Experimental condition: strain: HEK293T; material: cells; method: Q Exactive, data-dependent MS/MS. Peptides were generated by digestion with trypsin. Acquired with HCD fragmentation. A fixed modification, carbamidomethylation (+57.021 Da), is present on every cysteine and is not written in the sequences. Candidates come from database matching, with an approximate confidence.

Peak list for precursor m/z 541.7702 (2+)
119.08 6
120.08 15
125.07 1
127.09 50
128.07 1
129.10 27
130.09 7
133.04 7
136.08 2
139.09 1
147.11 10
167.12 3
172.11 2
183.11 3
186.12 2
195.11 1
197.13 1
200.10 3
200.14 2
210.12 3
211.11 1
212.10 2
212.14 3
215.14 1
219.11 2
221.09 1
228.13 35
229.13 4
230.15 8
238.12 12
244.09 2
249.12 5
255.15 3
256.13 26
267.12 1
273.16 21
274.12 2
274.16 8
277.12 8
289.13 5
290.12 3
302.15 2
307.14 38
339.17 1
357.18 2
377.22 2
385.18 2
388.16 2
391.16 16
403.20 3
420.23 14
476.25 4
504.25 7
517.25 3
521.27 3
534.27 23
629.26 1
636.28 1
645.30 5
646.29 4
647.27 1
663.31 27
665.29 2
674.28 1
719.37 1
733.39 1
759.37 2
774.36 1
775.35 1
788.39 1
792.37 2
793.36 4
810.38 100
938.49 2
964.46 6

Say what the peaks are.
{"147.11": "y1", "307.14": "y2", "534.27": "y4", "810.38": "y6", "938.49": "y7", "273.16": "b2", "420.23": "b3", "663.31": "b5", "129.10": "y1-H2O", "130.09": "y1-NH3", "289.13": "y2-H2O", "290.12": "y2-NH3", "792.37": "y6-H2O", "793.36": "y6-NH3", "255.15": "b2-H2O", "256.13": "b2-NH3", "403.20": "b3-NH3", "645.30": "b5-H2O", "759.37": "b6-NH3", "200.14": "internal NL-CO", "228.13": "internal NL", "244.09": "internal EN", "249.12": "internal FE-CO", "274.12": "internal LC", "277.12": "internal FE", "339.17": "internal ENL-H2O", "357.18": "internal ENL", "388.16": "internal NLC", "391.16": "internal FEN", "504.25": "internal FENL", "120.08": "F immonium", "133.04": "C(cam) immonium"}

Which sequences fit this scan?
1. (carb)-TKFENLCK [98%]

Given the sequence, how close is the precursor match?
Error +3.0 ppm vs. calculated m/z 541.7686.

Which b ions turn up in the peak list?
b2, b3 and b5.